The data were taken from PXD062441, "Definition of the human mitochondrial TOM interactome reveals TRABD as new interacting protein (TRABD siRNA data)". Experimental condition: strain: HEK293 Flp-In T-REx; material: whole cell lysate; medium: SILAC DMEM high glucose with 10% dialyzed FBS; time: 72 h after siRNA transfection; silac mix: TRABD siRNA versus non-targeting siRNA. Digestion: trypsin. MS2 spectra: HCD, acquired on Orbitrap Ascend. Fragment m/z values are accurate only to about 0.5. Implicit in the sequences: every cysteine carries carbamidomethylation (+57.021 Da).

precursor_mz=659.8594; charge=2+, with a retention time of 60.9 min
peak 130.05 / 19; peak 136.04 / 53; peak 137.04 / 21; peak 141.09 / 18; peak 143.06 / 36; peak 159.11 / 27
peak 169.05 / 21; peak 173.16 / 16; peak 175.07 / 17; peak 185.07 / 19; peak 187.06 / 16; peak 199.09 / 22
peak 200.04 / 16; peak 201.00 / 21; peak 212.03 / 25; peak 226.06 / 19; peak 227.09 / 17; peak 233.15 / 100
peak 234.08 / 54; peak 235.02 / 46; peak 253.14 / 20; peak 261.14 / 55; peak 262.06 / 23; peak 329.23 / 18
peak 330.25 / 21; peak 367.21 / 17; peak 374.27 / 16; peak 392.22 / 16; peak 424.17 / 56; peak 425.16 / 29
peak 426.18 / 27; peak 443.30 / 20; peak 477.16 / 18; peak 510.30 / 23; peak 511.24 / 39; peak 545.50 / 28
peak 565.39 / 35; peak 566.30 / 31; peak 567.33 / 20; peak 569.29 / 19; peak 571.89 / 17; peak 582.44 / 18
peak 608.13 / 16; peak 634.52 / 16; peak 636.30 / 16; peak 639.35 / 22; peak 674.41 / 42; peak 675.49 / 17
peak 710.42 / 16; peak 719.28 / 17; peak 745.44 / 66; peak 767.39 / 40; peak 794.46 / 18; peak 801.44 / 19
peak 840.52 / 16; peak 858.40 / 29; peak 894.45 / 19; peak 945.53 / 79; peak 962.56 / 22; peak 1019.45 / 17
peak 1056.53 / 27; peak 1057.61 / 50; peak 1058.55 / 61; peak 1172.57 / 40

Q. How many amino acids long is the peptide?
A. Length: 12 residues.

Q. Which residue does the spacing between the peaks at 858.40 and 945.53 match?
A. The difference is 87.13, which corresponds to serine (S), residue mass 87.03.

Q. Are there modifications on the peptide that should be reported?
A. Yes, the peptide is modified: a heavy SILAC label on K12.

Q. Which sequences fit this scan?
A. FILSIAYSPDGK(+8)
How sure: 0.99

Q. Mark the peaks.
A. [(233.15, "a2"), (945.53, "y9"), (745.44, "y7"), (1058.55, "y10"), (424.17, "y4"), (261.14, "b2"), (136.04, "Imm-Y"), (674.41, "y6"), (511.24, "y5"), (858.40, "y8"), (212.03, "y2"), (443.30, "b4-H2O"), (675.49, "y6 isotope"), (374.27, "b3")]

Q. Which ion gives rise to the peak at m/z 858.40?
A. The annotation at m/z 858.40 is y8, which stands for the last 8 residues (IAYSPDGK), charge 1+.

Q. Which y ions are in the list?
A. y2, y4, y5, y6, y7, y8, y9 and y10.

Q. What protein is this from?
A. Superkiller complex protein 8 (SKIC8, Q9GZS3), residues 150 to 161.